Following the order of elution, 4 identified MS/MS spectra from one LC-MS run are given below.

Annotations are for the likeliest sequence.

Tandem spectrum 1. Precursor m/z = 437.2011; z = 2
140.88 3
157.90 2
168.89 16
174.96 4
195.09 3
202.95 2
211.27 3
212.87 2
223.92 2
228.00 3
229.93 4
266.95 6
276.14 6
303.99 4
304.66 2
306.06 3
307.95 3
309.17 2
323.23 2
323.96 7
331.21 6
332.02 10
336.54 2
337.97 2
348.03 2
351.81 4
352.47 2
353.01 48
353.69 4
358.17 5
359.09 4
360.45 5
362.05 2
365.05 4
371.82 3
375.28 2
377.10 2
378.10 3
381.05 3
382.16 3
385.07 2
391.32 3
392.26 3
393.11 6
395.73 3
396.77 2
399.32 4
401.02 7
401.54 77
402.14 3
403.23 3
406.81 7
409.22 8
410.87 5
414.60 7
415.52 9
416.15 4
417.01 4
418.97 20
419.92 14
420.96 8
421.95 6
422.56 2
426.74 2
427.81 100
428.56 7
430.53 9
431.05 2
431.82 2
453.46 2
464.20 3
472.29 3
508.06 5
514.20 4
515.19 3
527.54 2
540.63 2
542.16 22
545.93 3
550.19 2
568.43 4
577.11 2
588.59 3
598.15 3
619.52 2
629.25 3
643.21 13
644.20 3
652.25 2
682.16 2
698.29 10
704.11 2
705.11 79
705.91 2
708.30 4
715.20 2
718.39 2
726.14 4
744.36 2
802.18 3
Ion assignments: 174.96 -> y1 +R; 276.14 -> y2 +T; 542.16 -> y4 +CY; 705.11 -> y5 +Y; 353.01 -> y5++; 802.18 -> y6 +P; 401.54 -> y6++; 168.89 -> b2 +AP; 332.02 -> b3 +Y; 598.15 -> b5 +CY; 427.81 -> precursor-H2O++; 705.91 -> y5 M+1
Ranking:
#1 APYCYTR: strong, 90%
Mass error: +2.9 ppm
From protein: Apolipoprotein(a) (LPA, P08519)
Measured neutral mass: 872.388 Da
Residues the ladder does not order: C4-Y5

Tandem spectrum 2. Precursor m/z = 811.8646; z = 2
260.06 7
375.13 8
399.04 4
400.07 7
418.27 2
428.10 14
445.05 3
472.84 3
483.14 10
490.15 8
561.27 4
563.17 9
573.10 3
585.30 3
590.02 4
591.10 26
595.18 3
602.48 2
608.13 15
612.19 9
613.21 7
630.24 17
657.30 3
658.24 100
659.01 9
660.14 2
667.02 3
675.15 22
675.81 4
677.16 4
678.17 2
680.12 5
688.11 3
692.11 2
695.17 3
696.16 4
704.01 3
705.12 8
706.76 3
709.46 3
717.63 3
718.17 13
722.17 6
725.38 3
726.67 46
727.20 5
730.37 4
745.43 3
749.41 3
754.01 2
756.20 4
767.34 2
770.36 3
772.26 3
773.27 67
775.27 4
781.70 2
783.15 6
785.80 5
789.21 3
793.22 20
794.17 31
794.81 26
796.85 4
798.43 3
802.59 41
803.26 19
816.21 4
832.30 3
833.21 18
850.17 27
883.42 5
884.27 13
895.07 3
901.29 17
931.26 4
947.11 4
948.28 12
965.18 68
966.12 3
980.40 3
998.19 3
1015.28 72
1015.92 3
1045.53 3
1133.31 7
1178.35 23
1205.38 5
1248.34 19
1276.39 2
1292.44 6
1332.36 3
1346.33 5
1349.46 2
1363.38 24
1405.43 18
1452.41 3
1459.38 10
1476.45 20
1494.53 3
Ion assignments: 260.06 -> y2 +LK; 375.13 -> y3 +D; 490.15 -> y4 +D; 561.27 -> y5 +A; 658.24 -> y6 +P; 773.27 -> y7 +D; 901.29 -> y8 +Q; 1015.28 -> y9 +N; 1178.35 -> y10 +Y; 1292.44 -> y11 +N; 1349.46 -> y12 +G; 675.15 -> y12++; 1452.41 -> y13 +C; 726.67 -> y13++; 445.05 -> b5; 608.13 -> b6 +Y; 722.17 -> b7 +N; 850.17 -> b8 +Q; 965.18 -> b9 +D; 1133.31 -> b11 +PA; 1248.34 -> b12 +D; 1363.38 -> b13 +D; 1476.45 -> b14 +L; 756.20 -> y7-NH3; 884.27 -> y8-NH3; 428.10 -> b5-NH3; 590.02 -> b6-H2O; 591.10 -> b6-NH3; 705.12 -> b7-NH3; 832.30 -> b8-H2O; 833.21 -> b8-NH3; 948.28 -> b9-NH3; 1346.33 -> b13-NH3; 1459.38 -> b14-NH3; 802.59 -> precursor-H2O++; 966.12 -> b9 M+1
Ranking:
#1 GLCGNYNQDPADDLK: very strong, 99%
Mass error: +6.4 ppm
From protein: IgGFc-binding protein (FCGBP, Q9Y6R7)
Measured neutral mass: 1621.715 Da
Residues the ladder does not order: G1-L2

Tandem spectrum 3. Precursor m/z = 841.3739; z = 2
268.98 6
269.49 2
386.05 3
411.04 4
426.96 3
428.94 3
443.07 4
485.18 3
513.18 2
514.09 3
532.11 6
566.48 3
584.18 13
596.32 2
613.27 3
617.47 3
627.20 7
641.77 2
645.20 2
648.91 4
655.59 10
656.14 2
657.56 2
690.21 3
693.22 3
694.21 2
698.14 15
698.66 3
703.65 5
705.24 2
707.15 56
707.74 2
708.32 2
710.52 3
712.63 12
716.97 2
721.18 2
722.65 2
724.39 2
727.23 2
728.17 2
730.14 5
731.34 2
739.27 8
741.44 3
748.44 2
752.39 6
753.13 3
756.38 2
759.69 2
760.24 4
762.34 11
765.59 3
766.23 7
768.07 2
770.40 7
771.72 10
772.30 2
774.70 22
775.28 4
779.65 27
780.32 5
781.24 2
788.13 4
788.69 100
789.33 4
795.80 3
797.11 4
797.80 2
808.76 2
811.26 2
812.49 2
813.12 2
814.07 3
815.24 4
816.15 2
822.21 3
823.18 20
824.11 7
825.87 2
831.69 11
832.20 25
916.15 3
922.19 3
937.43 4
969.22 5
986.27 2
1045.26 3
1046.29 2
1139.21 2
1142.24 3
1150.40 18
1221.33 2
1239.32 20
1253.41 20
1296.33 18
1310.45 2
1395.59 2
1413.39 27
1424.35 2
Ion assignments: 268.98 -> y2 +YS; 428.94 -> y4 +GC; 532.11 -> y5 +C; 760.24 -> y7 +DL; 916.15 -> y8 +R; 1045.26 -> y9 +E; 1142.24 -> y10 +P; 1239.32 -> y11 +P; 1296.33 -> y12 +G; 1424.35 -> y13 +Q; 712.63 -> y13++; 762.34 -> y14++ +V; 386.05 -> b4; 443.07 -> b5 +G; 766.23 -> b8 +PPE; 1150.40 -> b11 +RDL; 1253.41 -> b12 +C; 1310.45 -> b13 +G; 655.59 -> b13++; 1413.39 -> b14 +C; 707.15 -> b14++; 411.04 -> y4-H2O; 1221.33 -> y11-H2O; 698.14 -> b14-H2O++; 779.65 -> b15-H2O++; 788.69 -> b15++ or y15-H2O++; 832.20 -> precursor-H2O++; 1046.29 -> y9 M+1
Ranking:
#1 SAVQGPPERDLCGCYS: very strong, 99%
Mass error: +5.7 ppm
Measured neutral mass: 1680.733 Da
Residues the ladder does not order: S1-A2, D10-L11, Y15-S16

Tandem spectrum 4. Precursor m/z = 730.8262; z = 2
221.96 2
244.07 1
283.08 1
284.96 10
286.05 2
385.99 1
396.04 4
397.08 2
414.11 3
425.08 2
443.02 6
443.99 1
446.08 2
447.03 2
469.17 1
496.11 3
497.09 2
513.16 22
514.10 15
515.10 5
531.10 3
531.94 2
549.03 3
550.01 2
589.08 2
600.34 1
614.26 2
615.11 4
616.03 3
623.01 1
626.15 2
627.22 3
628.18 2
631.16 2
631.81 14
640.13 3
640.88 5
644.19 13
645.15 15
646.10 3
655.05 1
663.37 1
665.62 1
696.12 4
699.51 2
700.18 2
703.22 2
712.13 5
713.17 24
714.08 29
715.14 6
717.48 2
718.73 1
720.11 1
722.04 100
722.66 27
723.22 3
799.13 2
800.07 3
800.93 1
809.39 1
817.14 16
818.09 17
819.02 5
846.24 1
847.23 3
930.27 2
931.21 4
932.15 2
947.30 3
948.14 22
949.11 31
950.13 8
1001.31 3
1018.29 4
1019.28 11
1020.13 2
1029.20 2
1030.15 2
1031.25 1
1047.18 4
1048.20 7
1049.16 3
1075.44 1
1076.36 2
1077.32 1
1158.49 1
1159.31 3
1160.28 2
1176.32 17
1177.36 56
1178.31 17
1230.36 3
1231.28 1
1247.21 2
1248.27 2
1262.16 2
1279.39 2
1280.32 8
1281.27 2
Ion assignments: 284.96 -> y2 +CY; 443.02 -> y4 +GT; 514.10 -> y5 +A; 615.11 -> y6 +T; 817.14 -> y8 +SD; 948.14 -> y9 +M; 414.11 -> b4; 513.16 -> b5 +V; 644.19 -> b6 +M; 947.30 -> b9 +SDT; 1018.29 -> b10 +A; 1176.32 -> b12 +GT; 712.13 -> y7-H2O; 396.04 -> b4-H2O; 627.22 -> b6-NH3; 713.17 -> b7-H2O; 1001.31 -> b10-NH3; 1159.31 -> b12-NH3; 722.04 -> precursor-H2O++; 722.66 -> precursor-NH3++; 443.99 -> y4 M+1; 515.10 -> y5 M+1; 1160.28 -> b12-NH3 M+1
Ranking:
#1 NVSLVMSDTAGTCY: very strong, 99%
Mass error: +3.8 ppm
From protein: Immunoglobulin mu heavy chain (P0DOX6)
Measured neutral mass: 1459.638 Da
Residues the ladder does not order: N1-L4, S7-D8, G11-T12, C13-Y14

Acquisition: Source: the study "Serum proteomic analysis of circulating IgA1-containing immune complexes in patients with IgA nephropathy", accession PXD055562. The biological source of the sample is Homo sapiens. The protein sample was treated with trypsin for digestion. Acquisition instrument: LTQ Orbitrap Velos. Fragment masses are of low resolution, good to about 0.5 m/z.